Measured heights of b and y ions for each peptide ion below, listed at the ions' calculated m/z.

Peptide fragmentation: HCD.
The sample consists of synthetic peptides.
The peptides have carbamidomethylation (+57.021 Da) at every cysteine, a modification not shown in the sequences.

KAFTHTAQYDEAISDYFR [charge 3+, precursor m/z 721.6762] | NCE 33
175.119 370 y1
200.139 50 b2
293.161 40 b5++
322.187 80 y2
343.685 90 b6++
347.208 40 b3
379.203 100 b7++
443.233 200 b8++
448.255 20 b4
485.251 589 y3
524.764 60 b9++
558.254 60 y9++
582.278 290 b10++
585.314 120 b5
600.278 190 y4
646.799 130 b11++
682.318 70 b12++
686.362 80 b6
687.310 999 y5
757.399 120 b7
782.376 20 b14++
800.394 440 y6
858.387 20 y14++
871.431 320 y7
885.458 110 b8
982.445 60 y16++
1000.473 180 y8
1048.521 20 b9
1115.500 150 y9
1163.548 30 b10
1278.564 60 y10

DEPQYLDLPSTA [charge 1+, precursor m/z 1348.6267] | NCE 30
191.103 120 y2
245.077 170 b2
342.130 170 b3
375.187 999 y4
470.188 549 b4
488.271 340 y5
633.251 849 b5
746.336 500 b6
861.362 559 b7
974.447 589 b8

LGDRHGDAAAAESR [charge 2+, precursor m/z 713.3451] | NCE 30
175.119 110 y1
262.151 829 y2
442.241 240 b4
482.733 70 b10++
492.728 80 y10++
518.252 20 b11++
570.779 869 y11++
579.300 20 b5
582.773 100 b12++
604.305 40 y6
675.342 999 y7
751.348 869 b7
847.390 120 y9
893.422 30 b9
964.460 80 b10
984.449 340 y10
1035.497 30 b11
1164.539 460 b12

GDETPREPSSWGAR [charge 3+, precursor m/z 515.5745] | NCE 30
173.056 160 b2
175.119 40 y1
302.098 50 b3
303.178 100 y3
403.146 30 b4
489.257 70 y4
523.262 20 y9++
571.789 999 y10++
576.289 100 y5
622.313 350 y11++
663.321 40 y6
686.834 330 y12++
760.374 50 y7
785.342 20 b7

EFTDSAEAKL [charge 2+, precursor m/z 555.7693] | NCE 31
132.102 240 y1
260.197 569 y2
277.118 290 b2
331.234 559 y3
417.714 130 y8++
460.277 270 y4
531.314 280 y5
618.346 559 y6
733.373 759 y7
834.420 999 y8